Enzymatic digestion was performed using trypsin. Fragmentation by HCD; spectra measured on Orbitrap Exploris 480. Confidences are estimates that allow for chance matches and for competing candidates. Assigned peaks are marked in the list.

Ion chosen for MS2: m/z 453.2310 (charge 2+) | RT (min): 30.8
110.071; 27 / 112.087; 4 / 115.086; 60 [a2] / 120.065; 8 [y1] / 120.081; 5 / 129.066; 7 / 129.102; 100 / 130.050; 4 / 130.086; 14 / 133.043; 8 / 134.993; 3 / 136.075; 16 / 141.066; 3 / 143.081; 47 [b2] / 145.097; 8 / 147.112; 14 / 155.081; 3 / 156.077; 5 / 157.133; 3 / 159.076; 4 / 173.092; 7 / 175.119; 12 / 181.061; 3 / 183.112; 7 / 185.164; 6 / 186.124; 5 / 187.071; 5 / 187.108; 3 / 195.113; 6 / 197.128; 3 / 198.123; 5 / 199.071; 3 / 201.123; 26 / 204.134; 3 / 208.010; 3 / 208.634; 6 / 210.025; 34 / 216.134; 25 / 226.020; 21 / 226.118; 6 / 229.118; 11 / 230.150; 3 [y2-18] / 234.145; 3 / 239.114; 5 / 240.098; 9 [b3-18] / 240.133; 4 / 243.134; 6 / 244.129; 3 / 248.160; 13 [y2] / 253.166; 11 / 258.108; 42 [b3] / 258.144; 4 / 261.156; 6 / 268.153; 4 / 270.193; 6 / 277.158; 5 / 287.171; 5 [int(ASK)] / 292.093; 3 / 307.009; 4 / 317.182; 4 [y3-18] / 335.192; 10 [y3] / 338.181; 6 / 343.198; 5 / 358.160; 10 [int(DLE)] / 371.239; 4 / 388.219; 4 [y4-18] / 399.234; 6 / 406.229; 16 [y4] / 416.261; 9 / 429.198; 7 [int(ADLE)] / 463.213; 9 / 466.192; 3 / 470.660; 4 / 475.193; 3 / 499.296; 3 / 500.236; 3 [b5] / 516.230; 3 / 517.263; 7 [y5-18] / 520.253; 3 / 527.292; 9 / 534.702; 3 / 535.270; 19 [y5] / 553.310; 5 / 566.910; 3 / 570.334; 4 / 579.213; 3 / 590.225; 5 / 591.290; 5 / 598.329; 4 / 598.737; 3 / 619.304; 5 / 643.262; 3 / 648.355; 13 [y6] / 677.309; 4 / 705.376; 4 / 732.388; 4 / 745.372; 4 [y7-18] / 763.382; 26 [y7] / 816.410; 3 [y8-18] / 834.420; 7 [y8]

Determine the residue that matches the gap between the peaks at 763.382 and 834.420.
A difference of 71.038 is observed; it matches alanine (A), residue mass 71.037.

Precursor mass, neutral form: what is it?
Multiplying (m/z − 1.00728) by 2 gives a neutral mass of 904.447 Da.

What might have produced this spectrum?
AADLEASKT
P(correct): 0.99
Next best: -

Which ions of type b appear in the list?
b2, b3 and b5.

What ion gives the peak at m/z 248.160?
The signal at m/z 248.160 corresponds to y2, namely the last 2 residues (KT), charge 1+.

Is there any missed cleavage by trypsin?
n = 1; after K8.